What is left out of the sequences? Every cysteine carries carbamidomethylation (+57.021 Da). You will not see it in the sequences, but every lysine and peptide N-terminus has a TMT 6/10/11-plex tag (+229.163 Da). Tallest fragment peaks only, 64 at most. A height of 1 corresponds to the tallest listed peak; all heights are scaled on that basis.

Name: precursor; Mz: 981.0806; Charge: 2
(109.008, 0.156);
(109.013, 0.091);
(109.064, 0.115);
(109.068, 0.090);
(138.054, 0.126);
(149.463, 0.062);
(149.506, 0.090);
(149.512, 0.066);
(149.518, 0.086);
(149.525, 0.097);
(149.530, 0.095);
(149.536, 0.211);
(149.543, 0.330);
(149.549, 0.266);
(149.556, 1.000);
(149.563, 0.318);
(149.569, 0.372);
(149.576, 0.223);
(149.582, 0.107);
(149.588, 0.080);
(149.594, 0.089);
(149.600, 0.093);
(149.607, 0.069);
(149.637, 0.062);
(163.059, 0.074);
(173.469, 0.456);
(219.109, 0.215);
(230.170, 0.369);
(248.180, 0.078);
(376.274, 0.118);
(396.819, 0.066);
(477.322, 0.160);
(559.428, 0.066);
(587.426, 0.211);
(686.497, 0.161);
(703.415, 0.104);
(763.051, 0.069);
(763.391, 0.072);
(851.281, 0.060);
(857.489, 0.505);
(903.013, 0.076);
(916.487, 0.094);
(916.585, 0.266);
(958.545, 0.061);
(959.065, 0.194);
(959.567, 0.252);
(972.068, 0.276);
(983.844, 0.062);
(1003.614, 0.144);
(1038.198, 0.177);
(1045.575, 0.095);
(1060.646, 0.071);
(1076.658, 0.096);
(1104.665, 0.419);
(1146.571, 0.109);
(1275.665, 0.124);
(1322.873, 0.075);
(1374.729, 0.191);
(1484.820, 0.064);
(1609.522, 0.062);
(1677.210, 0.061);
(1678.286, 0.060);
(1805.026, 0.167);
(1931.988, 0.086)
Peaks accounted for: 376.274 y1, 477.322 y2, 703.415 y4, 857.489 y6, 958.545 y7, 1045.575 y8, 1275.665 y10, 1374.729 y11, 587.426 b1, 686.497 b2, 916.585 b4, 1003.614 b5, 1104.665 b6, 1484.820 b10, 559.428 a1, 972.068 precursor-H2O²⁺, 230.170 cleaved tag
Likeliest peptide: KVTESTPGPETK 99%
Elemental formula: C78[13C]12H152N17[15N]3O27; Share of listed intensity explained: 32%; Bond coverage: 8 of 11; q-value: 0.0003; Source protein: Altered inheritance of mitochondria protein 21 (CTHT_0042770, G0SAM1); Location: 895-906; Organism: Chaetomium thermophilum

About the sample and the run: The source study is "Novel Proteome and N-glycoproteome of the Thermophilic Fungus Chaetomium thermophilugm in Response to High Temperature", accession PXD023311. Origin (species): Thermochaetoides thermophila. Recorded for this sample: strain: CGMCC 3.17990; material: mycelium; medium: CCM medium; time: 3 days growth; temperature: 30, 50 and 55 °C mixed in one TMT set; fraction: 1. Enzymatic digestion was performed using trypsin. Fragment spectra were generated by HCD and measured on Q Exactive Plus.